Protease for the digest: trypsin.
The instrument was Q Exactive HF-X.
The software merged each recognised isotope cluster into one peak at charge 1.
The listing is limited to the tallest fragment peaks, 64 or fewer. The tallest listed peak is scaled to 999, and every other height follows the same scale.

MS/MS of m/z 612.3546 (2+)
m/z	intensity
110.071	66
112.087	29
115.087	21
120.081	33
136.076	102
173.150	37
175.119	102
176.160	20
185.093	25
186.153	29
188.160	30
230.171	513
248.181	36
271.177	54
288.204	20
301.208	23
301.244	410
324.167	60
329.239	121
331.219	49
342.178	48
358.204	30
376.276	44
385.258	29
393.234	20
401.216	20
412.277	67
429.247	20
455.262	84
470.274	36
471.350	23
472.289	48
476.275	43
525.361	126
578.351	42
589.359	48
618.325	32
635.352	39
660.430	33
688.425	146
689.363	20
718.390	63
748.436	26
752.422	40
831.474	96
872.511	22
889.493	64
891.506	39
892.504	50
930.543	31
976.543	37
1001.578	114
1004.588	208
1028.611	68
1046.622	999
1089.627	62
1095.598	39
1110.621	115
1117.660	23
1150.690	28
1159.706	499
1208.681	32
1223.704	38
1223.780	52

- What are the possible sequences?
  (tmt)-VM(ox)LYPSRI
Estimated probability: 99%

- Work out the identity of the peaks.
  [(288.204, "y2"), (472.289, "y4"), (635.352, "y5"), (748.436, "y6"), (329.239, "b1"), (476.275, "b2"), (589.359, "b3"), (752.422, "b4"), (271.177, "y2-NH3"), (455.262, "y4-NH3"), (618.325, "y5-NH3"), (831.474, "y7-CH4SO"), (412.277, "b2-CH4SO"), (525.361, "b3-CH4SO"), (688.425, "b4-CH4SO"), (872.511, "b6-CH4SO"), (1028.611, "b7-CH4SO"), (301.244, "a1"), (1223.704, "p"), (112.087, "immonium R-NH3"), (136.076, "immonium Y"), (230.171, "tag ion")]